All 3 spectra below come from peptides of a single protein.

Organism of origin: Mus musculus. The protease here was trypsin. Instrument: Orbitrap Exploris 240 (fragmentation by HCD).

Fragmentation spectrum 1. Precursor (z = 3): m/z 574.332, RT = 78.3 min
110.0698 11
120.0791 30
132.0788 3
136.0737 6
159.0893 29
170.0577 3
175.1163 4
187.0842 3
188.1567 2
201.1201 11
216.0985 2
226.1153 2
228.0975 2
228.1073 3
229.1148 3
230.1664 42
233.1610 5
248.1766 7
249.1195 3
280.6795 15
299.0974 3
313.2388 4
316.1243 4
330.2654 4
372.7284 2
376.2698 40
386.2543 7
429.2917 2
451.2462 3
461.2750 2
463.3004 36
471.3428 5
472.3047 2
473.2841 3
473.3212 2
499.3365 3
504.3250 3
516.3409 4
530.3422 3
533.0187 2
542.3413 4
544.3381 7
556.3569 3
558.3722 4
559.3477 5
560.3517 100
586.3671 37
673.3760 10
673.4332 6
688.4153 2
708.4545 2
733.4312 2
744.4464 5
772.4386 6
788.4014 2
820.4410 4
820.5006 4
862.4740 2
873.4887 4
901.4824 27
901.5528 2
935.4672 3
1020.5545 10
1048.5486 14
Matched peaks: 376.2698 -> y1; 463.3004 -> y2; 560.3517 -> y3; 280.6795 -> y3^2+; 673.4332 -> y4; 820.5006 -> y5; 229.1148 -> b2; 586.3671 -> b3; 772.4386 -> b4; 901.4824 -> b5; 451.2462 -> b5^2+; 1048.5486 -> b6; 542.3413 -> y3-H2O; 201.1201 -> a2; 558.3722 -> a3; 744.4464 -> a4; 873.4887 -> a5; 1020.5545 -> a6; 316.1243 -> int WE; 471.3428 -> int IK(+229.16); 516.3409 -> int K(+229.16)W-CO; 544.3381 -> int K(+229.16)W; 673.3760 -> int K(+229.16)WE; 820.4410 -> int K(+229.16)WEF; 120.0791 -> imm F; 159.0893 -> imm W; 230.1664 -> cleaved tag
Peptide matches:
  DIK(+229.16)WEFIPSK(+229.16) - 99%

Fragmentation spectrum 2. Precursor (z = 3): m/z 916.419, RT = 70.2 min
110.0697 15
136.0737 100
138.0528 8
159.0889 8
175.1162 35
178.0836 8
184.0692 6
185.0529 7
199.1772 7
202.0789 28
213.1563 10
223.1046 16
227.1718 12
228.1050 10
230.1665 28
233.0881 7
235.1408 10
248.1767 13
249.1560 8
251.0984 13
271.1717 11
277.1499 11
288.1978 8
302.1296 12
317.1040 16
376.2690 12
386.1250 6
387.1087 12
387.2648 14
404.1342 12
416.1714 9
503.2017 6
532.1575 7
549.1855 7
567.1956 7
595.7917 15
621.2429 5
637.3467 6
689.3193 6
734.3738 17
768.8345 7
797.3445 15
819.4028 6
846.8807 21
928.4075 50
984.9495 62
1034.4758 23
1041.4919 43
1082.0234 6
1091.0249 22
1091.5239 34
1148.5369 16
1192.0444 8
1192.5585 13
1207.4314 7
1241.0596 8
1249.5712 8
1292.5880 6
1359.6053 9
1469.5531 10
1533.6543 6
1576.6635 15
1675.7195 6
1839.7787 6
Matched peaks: 175.1162 -> y1; 288.1978 -> y2; 387.2648 -> y3; 734.3738 -> y6; 1034.4758 -> y9; 595.7917 -> y10^2+; 768.8345 -> y13^2+; 797.3445 -> y14^2+; 846.8807 -> y15^2+; 928.4075 -> y16^2+; 984.9495 -> y17^2+; 1041.4919 -> y18^2+; 1091.0249 -> y19^2+; 1148.5369 -> y20^2+; 1192.0444 -> y21^2+; 1292.5880 -> y23^2+; 251.0984 -> b2; 567.1956 -> b5; 271.1717 -> y2-NH3; 1359.6053 -> y12-NH3; 1576.6635 -> y14-NH3; 1675.7195 -> y15-NH3; 1082.0234 -> y19-H2O^2+; 233.0881 -> b2-H2O; 549.1855 -> b5-H2O; 223.1046 -> a2; 184.0692 -> int SN-H2O; 199.1772 -> int II-CO; 202.0789 -> int SN; 213.1563 -> int VI; 227.1718 -> int II; 249.1560 -> int IY-CO; 277.1499 -> int IY; 302.1296 -> int SDV; 317.1040 -> int NSD; 404.1342 -> int SNSD; 416.1714 -> int NSDV; 136.0737 -> imm Y; 1091.5239 -> y19^2+ M+1
Peptide matches:
  YSNSDVIIYVGC(+57.02)GERGNEMSEVLR - 99%

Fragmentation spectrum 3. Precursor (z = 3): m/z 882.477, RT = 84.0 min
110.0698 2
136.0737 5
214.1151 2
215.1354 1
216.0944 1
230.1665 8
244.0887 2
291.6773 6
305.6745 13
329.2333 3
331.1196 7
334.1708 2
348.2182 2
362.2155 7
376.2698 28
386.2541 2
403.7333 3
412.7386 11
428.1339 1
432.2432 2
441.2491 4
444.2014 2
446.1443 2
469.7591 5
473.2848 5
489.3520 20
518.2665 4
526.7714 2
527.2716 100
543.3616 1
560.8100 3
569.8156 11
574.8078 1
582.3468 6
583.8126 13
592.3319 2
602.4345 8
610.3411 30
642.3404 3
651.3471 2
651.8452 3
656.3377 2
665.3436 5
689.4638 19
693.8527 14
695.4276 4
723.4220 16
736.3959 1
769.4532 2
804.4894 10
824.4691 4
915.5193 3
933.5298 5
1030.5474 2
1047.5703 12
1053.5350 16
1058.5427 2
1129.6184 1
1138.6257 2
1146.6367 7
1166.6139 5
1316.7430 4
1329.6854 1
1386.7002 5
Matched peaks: 376.2698 -> y1; 489.3520 -> y2; 602.4345 -> y3; 689.4638 -> y4; 804.4894 -> y5; 933.5298 -> y6; 1047.5703 -> y7; 1146.6367 -> y8; 1316.7430 -> y10; 329.2333 -> b1; 386.2541 -> b2; 473.2848 -> b3; 610.3411 -> b4; 305.6745 -> b4^2+; 723.4220 -> b5; 362.2155 -> b5^2+; 824.4691 -> b6; 412.7386 -> b6^2+; 441.2491 -> b7^2+; 469.7591 -> b8^2+; 1053.5350 -> b9; 527.2716 -> b9^2+; 1166.6139 -> b10; 583.8126 -> b10^2+; 1329.6854 -> b11; 665.3436 -> b11^2+; 1386.7002 -> b12; 693.8527 -> b12^2+; 915.5193 -> y6-H2O; 1030.5474 -> y7-NH3; 1129.6184 -> y8-NH3; 592.3319 -> b4-H2O; 403.7333 -> b6-H2O^2+; 432.2432 -> b7-H2O^2+; 518.2665 -> b9-H2O^2+; 574.8078 -> b10-H2O^2+; 656.3377 -> b11-H2O^2+; 582.3468 -> a4; 695.4276 -> a5; 1138.6257 -> a10; 214.1151 -> int VN; 215.1354 -> int IT; 216.0944 -> int TGG; 244.0887 -> int NE; 331.1196 -> int TGGD; 334.1708 -> int IYG; 446.1443 -> int NEN(+0.98)S; 110.0698 -> imm H; 136.0737 -> imm Y; 230.1665 -> cleaved tag
Peptide matches:
  (+229.16)-VGSHITGGDIYGIVNEN(+0.98)SLIK(+229.16) - 99%

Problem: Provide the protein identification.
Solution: V-type proton ATPase catalytic subunit A (Atp6v1a, P50516).

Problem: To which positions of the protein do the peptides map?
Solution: DIKWEFIPSK (130-139), VGSHITGGDIYGIVNENSLIK (143-163), YSNSDVIIYVGCGERGNEMSEVLR (266-289).

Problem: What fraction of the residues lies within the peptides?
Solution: Of the 617 residues in the protein, the peptides cover 55, or 9%.